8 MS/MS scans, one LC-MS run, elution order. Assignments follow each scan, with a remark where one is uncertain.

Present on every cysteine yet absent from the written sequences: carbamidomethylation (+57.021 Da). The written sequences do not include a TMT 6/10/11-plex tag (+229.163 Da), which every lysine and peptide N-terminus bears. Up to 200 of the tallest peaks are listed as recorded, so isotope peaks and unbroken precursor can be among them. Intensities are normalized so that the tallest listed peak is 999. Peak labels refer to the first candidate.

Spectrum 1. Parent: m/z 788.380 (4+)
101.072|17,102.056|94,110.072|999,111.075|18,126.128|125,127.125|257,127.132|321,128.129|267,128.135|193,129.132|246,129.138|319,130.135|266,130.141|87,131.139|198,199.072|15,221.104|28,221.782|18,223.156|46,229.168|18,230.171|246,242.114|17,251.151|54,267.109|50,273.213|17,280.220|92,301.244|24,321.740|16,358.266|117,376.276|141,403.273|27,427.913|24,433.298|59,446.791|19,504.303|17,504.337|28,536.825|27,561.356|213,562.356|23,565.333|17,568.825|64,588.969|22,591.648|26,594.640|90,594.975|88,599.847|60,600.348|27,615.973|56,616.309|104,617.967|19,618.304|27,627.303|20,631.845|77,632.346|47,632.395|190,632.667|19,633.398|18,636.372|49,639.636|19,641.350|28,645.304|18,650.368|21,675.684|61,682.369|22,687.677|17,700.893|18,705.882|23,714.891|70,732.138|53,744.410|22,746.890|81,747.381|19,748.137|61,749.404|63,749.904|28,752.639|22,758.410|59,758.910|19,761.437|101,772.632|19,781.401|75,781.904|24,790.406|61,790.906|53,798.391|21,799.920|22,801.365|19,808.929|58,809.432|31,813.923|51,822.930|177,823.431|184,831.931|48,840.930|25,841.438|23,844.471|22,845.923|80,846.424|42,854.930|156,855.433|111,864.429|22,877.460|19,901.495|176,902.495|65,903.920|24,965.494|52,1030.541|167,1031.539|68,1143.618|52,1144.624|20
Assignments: 376.276 y1+, 504.337 y2+, 561.356 y3+, 632.395 y4+, 761.437 y5+, 965.494 y7+, 504.303 b5++, 568.825 b6++, 903.920 b12++, 358.266 y1-H2O+, 744.410 y5-NH3+, 844.471 y6-CH4SO+, 901.495 y7-CH4SO+, 1030.541 y8-CH4SO+, 1143.618 y9-CH4SO+, 631.845 b8-H3PO4++, 682.369 b9-H3PO4++, 746.890 b10-H3PO4++, 790.406 b11-H3PO4++, 854.930 b12-H3PO4++, 223.156 int. HL-CO, 251.151 int. HL, 267.109 int. EH, 101.072 immonium Q, 102.056 immonium E, 110.072 immonium H, 230.171 tag ion, 126.128 reporter ion, 127.125 reporter ion, 127.132 reporter ion, 128.129 reporter ion, 128.135 reporter ion, 129.132 reporter ion, 129.138 reporter ion, 130.135 reporter ion, 130.141 reporter ion, 131.139 reporter ion, 111.075 immonium H isotope, 562.356 y3+ isotope, 632.346 b8-H3PO4++ isotope, 633.398 y4+ isotope, 790.906 b11-H3PO4++ isotope, 855.433 b12-H3PO4++ isotope, 902.495 y7-CH4SO+ isotope, 1031.539 y8-CH4SO+ isotope, 1144.624 y9-CH4SO+ isotope
Candidates, best first: {"KM(ox)VSSEGS(ph)TESEHLEGM(ox)EAGQK": "high", "KM(ox)VSSEGST(ph)ESEHLEGM(ox)EAGQK": "very low"}

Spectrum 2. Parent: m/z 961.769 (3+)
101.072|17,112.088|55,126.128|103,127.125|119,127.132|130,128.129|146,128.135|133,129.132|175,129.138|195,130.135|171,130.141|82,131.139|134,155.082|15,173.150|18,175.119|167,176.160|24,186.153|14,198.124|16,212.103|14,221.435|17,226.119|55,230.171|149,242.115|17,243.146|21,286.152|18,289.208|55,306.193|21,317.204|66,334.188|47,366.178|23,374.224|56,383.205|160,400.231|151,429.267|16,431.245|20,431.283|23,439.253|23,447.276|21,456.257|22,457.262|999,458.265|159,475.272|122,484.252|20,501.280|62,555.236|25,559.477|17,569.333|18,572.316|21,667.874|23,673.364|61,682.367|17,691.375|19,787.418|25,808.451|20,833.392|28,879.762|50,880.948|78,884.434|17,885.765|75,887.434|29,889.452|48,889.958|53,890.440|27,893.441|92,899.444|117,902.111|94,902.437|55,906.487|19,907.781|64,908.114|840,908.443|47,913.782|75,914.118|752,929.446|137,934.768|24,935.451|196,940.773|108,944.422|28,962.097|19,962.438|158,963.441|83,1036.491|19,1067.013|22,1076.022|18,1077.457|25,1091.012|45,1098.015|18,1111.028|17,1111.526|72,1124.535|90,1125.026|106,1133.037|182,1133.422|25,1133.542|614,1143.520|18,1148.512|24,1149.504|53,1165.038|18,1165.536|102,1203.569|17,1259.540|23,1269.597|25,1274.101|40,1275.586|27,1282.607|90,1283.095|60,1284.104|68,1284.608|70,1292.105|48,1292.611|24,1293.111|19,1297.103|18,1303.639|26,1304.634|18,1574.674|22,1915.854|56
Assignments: 175.119 y1+, 400.231 y3+, 501.280 y4+, 572.316 y5+, 673.364 y6+, 833.392 y7+, 1077.457 y9+, 1148.512 y10+, 1165.038 y21++, 317.204 b1+, 374.224 b2+, 555.236 b3+, 286.152 y2-NH3+, 383.205 y3-NH3+, 484.252 y4-NH3+, 944.422 y8-H2O+, 1259.540 y11-NH3+, 1133.037 y21-CH4SO++, 457.262 b3-H3PO4+, 887.434 b6-H2O+, 289.208 a1+, 242.115 int. PGS, 101.072 immonium Q, 112.088 immonium R-NH3, 230.171 tag ion, 126.128 reporter ion, 127.125 reporter ion, 127.132 reporter ion, 128.129 reporter ion, 128.135 reporter ion, 129.132 reporter ion, 129.138 reporter ion, 130.135 reporter ion, 130.141 reporter ion, 131.139 reporter ion, 458.265 b3-H3PO4+ isotope
Candidates, best first: {"SGT(ph)PPRPGSVTNM(ox)QADECTATPQR": "low", "SGTPPRPGS(ph)VTNM(ox)QADECTATPQR": "very low", "SGTPPRPGSVT(ph)NM(ox)QADECTATPQR": "very low"}

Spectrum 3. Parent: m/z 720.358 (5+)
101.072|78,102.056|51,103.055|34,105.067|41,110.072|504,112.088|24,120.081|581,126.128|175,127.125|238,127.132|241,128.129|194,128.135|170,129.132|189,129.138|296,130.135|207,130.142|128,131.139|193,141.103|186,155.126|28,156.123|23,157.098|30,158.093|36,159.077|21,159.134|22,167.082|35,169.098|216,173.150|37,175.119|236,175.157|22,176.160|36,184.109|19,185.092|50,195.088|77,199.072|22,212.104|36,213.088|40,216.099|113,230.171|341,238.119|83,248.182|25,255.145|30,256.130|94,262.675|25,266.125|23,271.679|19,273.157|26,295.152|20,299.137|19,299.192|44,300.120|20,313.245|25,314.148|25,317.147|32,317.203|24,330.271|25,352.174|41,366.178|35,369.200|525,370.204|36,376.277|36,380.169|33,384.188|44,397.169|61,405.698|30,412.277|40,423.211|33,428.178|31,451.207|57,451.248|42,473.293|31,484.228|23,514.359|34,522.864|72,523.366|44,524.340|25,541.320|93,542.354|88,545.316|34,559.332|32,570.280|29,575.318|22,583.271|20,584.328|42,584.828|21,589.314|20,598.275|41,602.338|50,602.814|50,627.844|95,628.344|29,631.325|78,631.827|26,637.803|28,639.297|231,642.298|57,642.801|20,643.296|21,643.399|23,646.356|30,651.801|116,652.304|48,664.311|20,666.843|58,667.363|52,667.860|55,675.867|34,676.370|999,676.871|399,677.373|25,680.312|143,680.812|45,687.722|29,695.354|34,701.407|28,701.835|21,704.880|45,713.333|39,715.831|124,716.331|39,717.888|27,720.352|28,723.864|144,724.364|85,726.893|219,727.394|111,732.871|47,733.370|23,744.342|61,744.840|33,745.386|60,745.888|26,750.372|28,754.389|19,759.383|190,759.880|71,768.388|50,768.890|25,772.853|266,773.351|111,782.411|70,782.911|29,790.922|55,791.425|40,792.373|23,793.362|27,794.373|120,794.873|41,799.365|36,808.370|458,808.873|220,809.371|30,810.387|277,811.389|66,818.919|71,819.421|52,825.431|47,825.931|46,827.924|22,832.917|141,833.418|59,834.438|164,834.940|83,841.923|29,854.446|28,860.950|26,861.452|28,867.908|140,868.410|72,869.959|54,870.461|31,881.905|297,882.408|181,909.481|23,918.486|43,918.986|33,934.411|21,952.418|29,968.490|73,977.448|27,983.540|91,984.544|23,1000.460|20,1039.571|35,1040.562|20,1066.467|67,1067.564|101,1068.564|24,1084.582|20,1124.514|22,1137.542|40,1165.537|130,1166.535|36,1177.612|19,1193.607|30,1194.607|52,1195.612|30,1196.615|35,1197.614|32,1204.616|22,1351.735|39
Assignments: 175.119 y1+, 369.200 y3+, 484.228 y4+, 642.298 y6+, 713.333 y7+, 810.387 y8+, 405.698 y8++, 584.328 y9++, 627.844 y10++, 1351.735 y11+, 676.370 y11++, 451.248 y11+++, 726.893 y12++, 790.922 y13++, 834.438 y14++, 869.959 y15++, 918.486 y16++, 397.169 b1+, 639.297 b3+, 952.418 b6+, 1066.467 b7+, 1165.537 b8+, 651.801 b9++, 680.312 b10++, 715.831 b11++, 744.342 b12++, 772.853 b13++, 808.370 b14++, 881.905 b15++, 158.093 y1-NH3+, 295.152 y2-NH3+, 352.174 y3-NH3+, 792.373 y8-H2O+, 793.362 y8-NH3+, 575.318 y9-H2O++, 667.363 y11-H2O++, 667.860 y11-NH3++, 717.888 y12-H2O++, 782.411 y13-NH3++, 825.431 y14-H2O++, 860.950 y15-H2O++, 909.481 y16-H2O++, 412.277 b2-H3PO4+, 541.320 b3-H3PO4+, 854.446 b6-H3PO4+, 934.411 b6-H2O+, 968.490 b7-H3PO4+, 1067.564 b8-H3PO4+, 1204.616 b9-H3PO4+, 602.814 b9-H3PO4++, 631.325 b10-H3PO4++, 666.843 b11-H3PO4++, 695.354 b12-H3PO4++, 723.864 b13-H3PO4++, 759.383 b14-H3PO4++, 799.365 b14-H2O++, 832.917 b15-H3PO4++, 1000.460 b18-H2O++, 1137.542 a8+, 720.352 precursor^5, 141.103 int. PA-CO, 157.098 int. PS-CO, 159.077 int. AS, 167.082 int. PS-H2O, 169.098 int. PA, 185.092 int. PS, 195.088 int. HG, 216.099 int. SQ, 238.119 int. PAS-H2O, 256.130 int. PAS, 266.125 int. HGA, 299.137 int. SQT-H2O, 317.147 int. SQT, 384.188 int. PASQ, 428.178 int. PSEN, 524.340 int. PSK-H2O, 542.354 int. PSK, 643.399 int. TPSK, 664.311 int. PSENVH, 101.072 immonium Q, 102.056 immonium E, 110.072 immonium H, 112.088 immonium R-NH3, 120.081 immonium F, 230.171 tag ion, 126.128 reporter ion, 127.125 reporter ion, 127.132 reporter ion, 128.129 reporter ion, 128.135 reporter ion, 129.132 reporter ion, 129.138 reporter ion, 130.135 reporter ion, 130.142 reporter ion, 131.139 reporter ion, 370.204 y3+ isotope, 584.828 y9++ isotope, 628.344 y10++ isotope, 631.827 b10-H3PO4++ isotope, 643.296 y6+ isotope, 652.304 b9++ isotope, 676.871 y11++ isotope, 677.373 y11++ 2nd isotope, 680.812 b10++ isotope, 716.331 b11++ isotope, 724.364 b13-H3PO4++ isotope, 727.394 y12++ isotope, 744.840 b12++ isotope, 759.880 b14-H3PO4++ isotope, 773.351 b13++ isotope, 782.911 y13-NH3++ isotope, 791.425 y13++ isotope, 808.873 b14++ isotope, 809.371 b14++ 2nd isotope, 811.389 y8+ isotope, 825.931 y14-H2O++ isotope, 833.418 b15-H3PO4++ isotope, 834.940 y14++ isotope, 861.452 y15-H2O++ isotope, 870.461 y15++ isotope, 882.408 b15++ isotope, 918.986 y16++ isotope, 1068.564 b8-H3PO4+ isotope, 1166.535 b8+ isotope
Candidates, best first: {"S(ph)LEPSENVHGAGGAFPASQTPSKPASADGHR": "very high"}

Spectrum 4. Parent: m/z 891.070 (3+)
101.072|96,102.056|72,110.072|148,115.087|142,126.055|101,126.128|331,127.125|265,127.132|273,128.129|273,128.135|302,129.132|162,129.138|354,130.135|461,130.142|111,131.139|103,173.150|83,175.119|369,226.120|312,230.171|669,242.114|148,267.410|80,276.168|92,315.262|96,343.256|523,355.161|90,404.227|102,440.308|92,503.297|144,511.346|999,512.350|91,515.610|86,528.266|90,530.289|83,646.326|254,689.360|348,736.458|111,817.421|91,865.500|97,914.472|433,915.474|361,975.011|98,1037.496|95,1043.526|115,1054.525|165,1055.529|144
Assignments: 175.119 y1+, 276.168 y2+, 404.227 y3+, 503.297 y4+, 689.360 y6+, 817.421 y7+, 914.472 y8+, 343.256 b1+, 440.308 b2+, 511.346 b3+, 736.458 b5+, 865.500 b6+, 1054.525 y10-H3PO4+, 315.262 a1+, 226.120 int. PQ, 355.161 int. PQE, 101.072 immonium Q, 102.056 immonium E, 230.171 tag ion, 126.128 reporter ion, 127.125 reporter ion, 127.132 reporter ion, 128.129 reporter ion, 128.135 reporter ion, 129.132 reporter ion, 129.138 reporter ion, 130.135 reporter ion, 130.142 reporter ion, 131.139 reporter ion, 512.350 b3+ isotope, 915.474 y8+ isotope, 1055.529 y10-H3PO4+ isotope
Candidates, best first: {"LPAPQEDT(ph)ASEAGT(ph)PQGEVQTR": "low", "LPAPQEDTAS(ph)EAGT(ph)PQGEVQTR": "very low"}

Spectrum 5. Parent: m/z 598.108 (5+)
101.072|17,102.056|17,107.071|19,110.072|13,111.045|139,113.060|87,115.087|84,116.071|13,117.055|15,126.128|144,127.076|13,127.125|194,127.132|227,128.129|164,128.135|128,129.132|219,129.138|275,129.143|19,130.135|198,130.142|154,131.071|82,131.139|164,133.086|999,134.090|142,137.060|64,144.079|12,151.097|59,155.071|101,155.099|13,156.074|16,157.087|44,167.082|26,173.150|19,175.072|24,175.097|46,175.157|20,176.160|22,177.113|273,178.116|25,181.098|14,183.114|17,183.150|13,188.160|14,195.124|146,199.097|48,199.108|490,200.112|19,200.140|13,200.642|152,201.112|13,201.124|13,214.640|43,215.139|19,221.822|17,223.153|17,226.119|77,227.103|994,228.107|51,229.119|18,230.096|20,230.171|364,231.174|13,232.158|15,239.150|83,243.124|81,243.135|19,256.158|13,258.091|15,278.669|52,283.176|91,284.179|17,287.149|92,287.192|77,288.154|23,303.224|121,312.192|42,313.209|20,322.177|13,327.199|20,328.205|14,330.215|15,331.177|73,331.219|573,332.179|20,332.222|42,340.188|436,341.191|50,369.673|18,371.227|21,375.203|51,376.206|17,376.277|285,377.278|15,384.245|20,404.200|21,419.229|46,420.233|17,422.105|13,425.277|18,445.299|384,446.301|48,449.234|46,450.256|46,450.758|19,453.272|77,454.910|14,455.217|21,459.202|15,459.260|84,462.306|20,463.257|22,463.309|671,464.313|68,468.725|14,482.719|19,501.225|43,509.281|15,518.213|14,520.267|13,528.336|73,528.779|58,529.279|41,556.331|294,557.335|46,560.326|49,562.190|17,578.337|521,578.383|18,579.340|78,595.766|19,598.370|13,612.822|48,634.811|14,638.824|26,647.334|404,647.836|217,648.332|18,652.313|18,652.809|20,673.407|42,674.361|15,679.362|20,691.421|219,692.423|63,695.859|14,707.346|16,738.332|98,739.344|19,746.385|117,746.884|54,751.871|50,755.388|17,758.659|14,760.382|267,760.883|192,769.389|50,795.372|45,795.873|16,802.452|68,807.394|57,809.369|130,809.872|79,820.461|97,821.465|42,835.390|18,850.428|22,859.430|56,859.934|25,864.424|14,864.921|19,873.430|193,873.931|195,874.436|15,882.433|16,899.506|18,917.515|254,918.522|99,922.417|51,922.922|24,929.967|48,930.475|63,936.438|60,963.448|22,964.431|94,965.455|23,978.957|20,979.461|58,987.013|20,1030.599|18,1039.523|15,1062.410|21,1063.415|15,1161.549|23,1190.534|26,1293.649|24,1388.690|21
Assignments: 376.277 y1+, 463.309 y2+, 232.158 y2++, 578.337 y3+, 691.421 y4+, 820.461 y5+, 917.515 y6+, 459.260 y6++, 1030.599 y7+, 331.219 b1+, 556.331 b3+, 528.779 b7++, 612.822 b9++, 809.369 b12++, 922.417 b14++, 978.957 b15++, 445.299 y2-H2O+, 223.153 y2-H2O++, 560.326 y3-H2O+, 673.407 y4-H2O+, 802.452 y5-H2O+, 899.506 y6-H2O+, 450.256 y6-H2O++, 882.433 b6-H2O+, 1039.523 b7-NH3+, 520.267 b7-NH3++, 1293.649 b10-H3PO4+, 647.334 b10-H3PO4++, 695.859 b11-H3PO4++, 760.382 b12-H3PO4++, 873.430 b14-H3PO4++, 929.967 b15-H3PO4++, 303.224 a1+, 528.336 a3+, 199.108 int. PE-CO, 201.124 int. LD-CO, 215.139 int. EL-CO, 226.119 int. PQ, 227.103 int. PE, 229.119 int. LD, 230.096 int. PC-CO, 243.135 int. EL, 258.091 int. PC, 322.177 int. PEL-H2O, 340.188 int. PEL, 341.191 int. SRP, 453.272 int. PELL, 455.217 int. PELD, 501.225 int. PCSR, 562.190 int. PAS(ph)PE, 101.072 immonium Q, 102.056 immonium E, 230.171 tag ion, 126.128 reporter ion, 127.125 reporter ion, 127.132 reporter ion, 128.129 reporter ion, 128.135 reporter ion, 129.132 reporter ion, 129.138 reporter ion, 129.143 reporter ion, 130.135 reporter ion, 130.142 reporter ion, 131.139 reporter ion, 200.112 int. PE-CO isotope, 228.107 int. PE isotope, 231.174 tag ion isotope, 332.222 b1+ isotope, 377.278 y1+ isotope, 446.301 y2-H2O+ isotope, 450.758 y6-H2O++ isotope, 464.313 y2+ isotope, 529.279 b7++ isotope, 557.335 b3+ isotope, 579.340 y3+ isotope, 647.836 b10-H3PO4++ isotope, 648.332 b10-H3PO4++ 2nd isotope, 692.423 y4+ isotope, 760.883 b12-H3PO4++ isotope, 809.872 b12++ isotope, 821.465 y5+ isotope, 873.931 b14-H3PO4++ isotope, 874.436 b14-H3PO4++ 2nd isotope, 918.522 y6+ isotope, 922.922 b14++ isotope, 930.475 b15-H3PO4++ isotope
Candidates, best first: {"TPQPCSRPAS(ph)PEPELLPELDSK": "very high"}

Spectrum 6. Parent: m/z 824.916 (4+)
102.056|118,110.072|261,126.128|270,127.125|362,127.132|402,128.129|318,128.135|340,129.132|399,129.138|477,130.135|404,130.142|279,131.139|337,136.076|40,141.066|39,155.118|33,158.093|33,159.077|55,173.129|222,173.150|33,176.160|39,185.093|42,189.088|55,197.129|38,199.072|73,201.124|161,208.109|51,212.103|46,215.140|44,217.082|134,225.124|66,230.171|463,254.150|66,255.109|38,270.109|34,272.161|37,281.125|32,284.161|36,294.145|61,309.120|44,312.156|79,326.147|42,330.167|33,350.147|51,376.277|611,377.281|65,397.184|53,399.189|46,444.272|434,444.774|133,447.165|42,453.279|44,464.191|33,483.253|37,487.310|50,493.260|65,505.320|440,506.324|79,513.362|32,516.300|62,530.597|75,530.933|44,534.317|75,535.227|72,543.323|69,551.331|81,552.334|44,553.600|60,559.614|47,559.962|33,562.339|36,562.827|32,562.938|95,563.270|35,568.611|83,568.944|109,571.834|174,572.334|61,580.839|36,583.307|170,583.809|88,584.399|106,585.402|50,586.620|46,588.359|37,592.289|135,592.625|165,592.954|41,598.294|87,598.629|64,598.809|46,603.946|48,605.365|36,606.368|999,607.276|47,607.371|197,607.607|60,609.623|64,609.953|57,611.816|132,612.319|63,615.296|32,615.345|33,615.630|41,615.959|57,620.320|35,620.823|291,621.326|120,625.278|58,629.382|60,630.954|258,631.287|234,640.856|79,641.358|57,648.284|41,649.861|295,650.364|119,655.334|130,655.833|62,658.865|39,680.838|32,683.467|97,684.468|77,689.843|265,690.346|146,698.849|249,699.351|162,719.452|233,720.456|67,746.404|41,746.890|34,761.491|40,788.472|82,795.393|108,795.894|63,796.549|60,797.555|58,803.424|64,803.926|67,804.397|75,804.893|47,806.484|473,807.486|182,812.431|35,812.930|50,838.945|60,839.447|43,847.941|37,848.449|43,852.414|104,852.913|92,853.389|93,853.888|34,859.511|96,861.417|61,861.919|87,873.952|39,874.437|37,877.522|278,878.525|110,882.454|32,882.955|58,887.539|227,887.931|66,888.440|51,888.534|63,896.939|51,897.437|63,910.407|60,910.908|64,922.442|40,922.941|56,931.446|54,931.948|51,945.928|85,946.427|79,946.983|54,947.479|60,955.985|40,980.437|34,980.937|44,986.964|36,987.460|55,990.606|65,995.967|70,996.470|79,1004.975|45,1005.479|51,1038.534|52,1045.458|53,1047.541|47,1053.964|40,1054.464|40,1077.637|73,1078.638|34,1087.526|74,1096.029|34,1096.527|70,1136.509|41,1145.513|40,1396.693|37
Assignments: 376.277 y1+, 505.320 y2+, 606.368 y3+, 719.452 y4+, 806.484 y5+, 877.522 y6+, 990.606 y7+, 1077.637 y8+, 761.491 b3+, 493.260 b5++, 620.823 b8++, 853.389 b12++, 910.407 b13++, 945.928 b14++, 1053.964 b16++, 487.310 y2-H2O+, 588.359 y3-H2O+, 788.472 y5-H2O+, 859.511 y6-H2O+, 887.539 b5-H3PO4+, 444.272 b5-H3PO4++, 543.323 b7-H3PO4++, 583.307 b7-H2O++, 571.834 b8-H3PO4++, 611.816 b8-H2O++, 655.334 b9-H3PO4++, 698.849 b10-H3PO4++, 804.397 b12-H3PO4++, 861.417 b13-H3PO4++, 896.939 b14-H3PO4++, 980.437 b15-H2O++, 980.937 b15-NH3++, 1004.975 b16-H3PO4++, 1045.458 b16-NH3++, 1145.513 b18-NH3++, 141.066 int. TG-H2O, 159.077 int. TG, 173.129 int. LS-CO, 185.093 int. SP, 189.088 int. SE-CO, 197.129 int. LT-H2O, 199.072 int. SE-H2O, 201.124 int. LS, 212.103 int. PN, 215.140 int. LT, 217.082 int. SE, 254.150 int. SLA-H2O, 272.161 int. SLA, 312.156 int. SEL-H2O, 326.147 int. PNN, 330.167 int. SEL, 397.184 int. PNNA, 102.056 immonium E, 230.171 tag ion, 126.128 reporter ion, 127.125 reporter ion, 127.132 reporter ion, 128.129 reporter ion, 128.135 reporter ion, 129.132 reporter ion, 129.138 reporter ion, 130.135 reporter ion, 130.142 reporter ion, 131.139 reporter ion, 377.281 y1+ isotope, 444.774 b5-H3PO4++ isotope, 506.324 y2+ isotope, 572.334 b8-H3PO4++ isotope, 583.809 b7-H2O++ isotope, 607.371 y3+ isotope, 612.319 b8-H2O++ isotope, 621.326 b8++ isotope, 655.833 b9-H3PO4++ isotope, 699.351 b10-H3PO4++ isotope, 720.456 y4+ isotope, 804.893 b12-H3PO4++ isotope, 807.486 y5+ isotope, 853.888 b12++ isotope, 861.919 b13-H3PO4++ isotope, 878.525 y6+ isotope, 888.534 b5-H3PO4+ isotope, 897.437 b14-H3PO4++ isotope, 910.908 b13++ isotope, 946.427 b14++ isotope, 1005.479 b16-H3PO4++ isotope, 1054.464 b16++ isotope, 1078.638 y8+ isotope
Candidates, best first: {"SSKGS(ph)PTGS(ph)SPNNASELSLASLTEK": "low", "SSKGS(ph)PTGSS(ph)PNNASELSLASLTEK": "very low", "S(ph)SKGSPTGS(ph)SPNNASELSLASLTEK": "very low", "SS(ph)KGSPTGS(ph)SPNNASELSLASLTEK": "very low"}

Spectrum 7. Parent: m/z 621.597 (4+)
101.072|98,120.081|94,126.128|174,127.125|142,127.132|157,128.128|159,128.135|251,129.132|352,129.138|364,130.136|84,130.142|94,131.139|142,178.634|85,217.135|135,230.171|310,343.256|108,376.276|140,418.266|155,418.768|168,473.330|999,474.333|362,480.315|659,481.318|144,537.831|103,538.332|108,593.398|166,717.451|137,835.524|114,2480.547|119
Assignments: 376.276 y1+, 473.330 y2+, 717.451 y4+, 343.256 b1+, 480.315 b2+, 593.398 b3+, 835.524 b5+, 418.266 b5++, 537.831 b8-H3PO4++, 101.072 immonium Q, 120.081 immonium F, 230.171 tag ion, 126.128 reporter ion, 127.125 reporter ion, 127.132 reporter ion, 128.128 reporter ion, 128.135 reporter ion, 129.132 reporter ion, 129.138 reporter ion, 130.136 reporter ion, 130.142 reporter ion, 131.139 reporter ion, 474.333 y2+ isotope, 481.318 b2+ isotope, 538.332 b8-H3PO4++ isotope
Candidates, best first: {"LHIIEVGT(ph)PPTGNQPFPK": "high"}

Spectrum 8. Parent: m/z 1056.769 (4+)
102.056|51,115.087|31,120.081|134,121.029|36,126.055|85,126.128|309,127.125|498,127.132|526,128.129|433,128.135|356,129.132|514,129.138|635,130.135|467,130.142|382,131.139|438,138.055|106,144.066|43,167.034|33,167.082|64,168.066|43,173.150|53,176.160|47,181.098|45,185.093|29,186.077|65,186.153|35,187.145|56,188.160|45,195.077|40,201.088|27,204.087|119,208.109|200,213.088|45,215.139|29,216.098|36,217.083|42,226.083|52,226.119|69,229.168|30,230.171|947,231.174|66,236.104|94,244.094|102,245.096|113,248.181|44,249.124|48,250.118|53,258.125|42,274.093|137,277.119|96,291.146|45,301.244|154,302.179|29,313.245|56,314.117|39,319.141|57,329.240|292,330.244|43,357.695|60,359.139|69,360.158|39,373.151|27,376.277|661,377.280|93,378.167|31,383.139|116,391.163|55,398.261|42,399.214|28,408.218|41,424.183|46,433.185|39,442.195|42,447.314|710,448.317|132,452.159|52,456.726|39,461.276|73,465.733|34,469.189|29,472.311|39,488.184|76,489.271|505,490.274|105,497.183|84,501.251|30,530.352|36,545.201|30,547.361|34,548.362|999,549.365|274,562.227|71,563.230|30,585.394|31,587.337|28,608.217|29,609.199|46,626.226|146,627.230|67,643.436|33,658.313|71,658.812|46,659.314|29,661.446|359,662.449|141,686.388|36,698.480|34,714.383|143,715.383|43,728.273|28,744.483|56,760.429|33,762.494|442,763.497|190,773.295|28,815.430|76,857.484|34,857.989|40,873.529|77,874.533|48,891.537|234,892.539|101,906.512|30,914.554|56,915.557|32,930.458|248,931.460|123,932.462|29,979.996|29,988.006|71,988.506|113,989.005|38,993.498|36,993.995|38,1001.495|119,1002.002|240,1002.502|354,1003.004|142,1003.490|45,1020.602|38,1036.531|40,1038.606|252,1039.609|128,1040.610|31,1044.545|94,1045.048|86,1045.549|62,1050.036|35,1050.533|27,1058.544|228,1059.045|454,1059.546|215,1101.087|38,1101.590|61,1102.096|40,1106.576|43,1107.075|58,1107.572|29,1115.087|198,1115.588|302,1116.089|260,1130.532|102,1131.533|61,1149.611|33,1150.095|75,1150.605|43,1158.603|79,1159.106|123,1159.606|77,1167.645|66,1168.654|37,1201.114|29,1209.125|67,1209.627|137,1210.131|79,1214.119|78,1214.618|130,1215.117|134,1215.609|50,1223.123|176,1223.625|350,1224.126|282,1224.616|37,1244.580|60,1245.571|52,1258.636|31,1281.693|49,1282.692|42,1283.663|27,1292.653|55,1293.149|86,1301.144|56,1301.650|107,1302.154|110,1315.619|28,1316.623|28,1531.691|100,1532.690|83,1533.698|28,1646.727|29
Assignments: 376.277 y1+, 447.314 y2+, 548.362 y3+, 661.446 y4+, 762.494 y5+, 891.537 y6+, 1038.606 y7+, 1167.645 y8+, 1281.693 y9+, 329.240 b1+, 489.271 b2+, 714.383 b4+, 815.430 b5+, 930.458 b6+, 1001.495 b7+, 1130.532 b8+, 1244.580 b9+, 1315.619 b10+, 1531.691 b12+, 1002.002 b14++, 1058.544 b15++, 1115.087 b16++, 1158.603 b17++, 1223.123 b18++, 530.352 y3-H2O+, 643.436 y4-H2O+, 744.483 y5-H2O+, 873.529 y6-H2O+, 1020.602 y7-H2O+, 1050.036 b15-NH3++, 1106.576 b16-NH3++, 1150.095 b17-NH3++, 1214.119 b18-H2O++, 1214.618 b18-NH3++, 1301.144 b20-H3PO4++, 301.244 a1+, 461.276 a2+, 686.388 a4+, 187.145 int. TL-CO, 201.088 int. AE, 215.139 int. TL, 216.098 int. EN-CO, 217.083 int. TD, 226.083 int. EN-H2O, 226.119 int. PQ, 244.094 int. EN, 245.096 int. PM(ox), 249.124 int. EF-CO, 277.119 int. EF, 359.139 int. PM(ox)N, 360.158 int. FET-H2O, 373.151 int. NEF-H2O, 378.167 int. FET, 391.163 int. NEF, 442.195 int. PQTD, 472.311 int. NK, 488.184 int. PM(ox)NE, 585.394 int. NKL, 587.337 int. DNK, 698.480 int. NKLI, 102.056 immonium E, 120.081 immonium F, 230.171 tag ion, 126.128 reporter ion, 127.125 reporter ion, 127.132 reporter ion, 128.129 reporter ion, 128.135 reporter ion, 129.132 reporter ion, 129.138 reporter ion, 130.135 reporter ion, 130.142 reporter ion, 131.139 reporter ion, 231.174 tag ion isotope, 330.244 b1+ isotope, 377.280 y1+ isotope, 448.317 y2+ isotope, 490.274 b2+ isotope, 549.365 y3+ isotope, 662.449 y4+ isotope, 715.383 b4+ isotope, 763.497 y5+ isotope, 874.533 y6-H2O+ isotope, 892.539 y6+ isotope, 931.460 b6+ isotope, 932.462 b6+ 2nd isotope, 1002.502 b14++ isotope, 1003.004 b14++ 2nd isotope, 1039.609 y7+ isotope, 1040.610 y7+ 2nd isotope, 1050.533 b15-NH3++ isotope, 1059.045 b15++ isotope, 1059.546 b15++ 2nd isotope, 1107.075 b16-NH3++ isotope, 1107.572 b16-NH3++ 2nd isotope, 1115.588 b16++ isotope, 1116.089 b16++ 2nd isotope, 1131.533 b8+ isotope, 1150.605 b17-NH3++ isotope, 1159.106 b17++ isotope, 1159.606 b17++ 2nd isotope, 1168.654 y8+ isotope, 1215.117 b18-NH3++ isotope, 1215.609 b18-NH3++ 2nd isotope, 1223.625 b18++ isotope, 1224.126 b18++ 2nd isotope, 1282.692 y9+ isotope, 1301.650 b20-H3PO4++ isotope, 1302.154 b20-H3PO4++ 2nd isotope, 1316.623 b10+ isotope, 1532.690 b12+ isotope, 1533.698 b12+ 2nd isotope
Candidates, best first: {"VCPQTDAENATDNKLISESS(ph)PM(ox)NEFETLTAK": "moderate", "VCPQTDAENATDNKLISES(ph)SPM(ox)NEFETLTAK": "very low"}

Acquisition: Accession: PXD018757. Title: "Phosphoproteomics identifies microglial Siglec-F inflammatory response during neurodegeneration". The biological material was derived from Mus musculus. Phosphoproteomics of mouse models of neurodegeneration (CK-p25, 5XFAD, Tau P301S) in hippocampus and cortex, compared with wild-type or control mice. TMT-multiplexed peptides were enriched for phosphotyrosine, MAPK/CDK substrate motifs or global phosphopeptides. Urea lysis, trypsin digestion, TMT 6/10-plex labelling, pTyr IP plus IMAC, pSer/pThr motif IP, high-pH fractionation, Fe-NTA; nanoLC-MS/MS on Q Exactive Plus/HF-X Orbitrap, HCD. Conditions of this sample: method: TMT labelled, phosphopeptide enrichment, LC-MS/MS. The protease here was trypsin. Spectra were acquired by HCD fragmentation.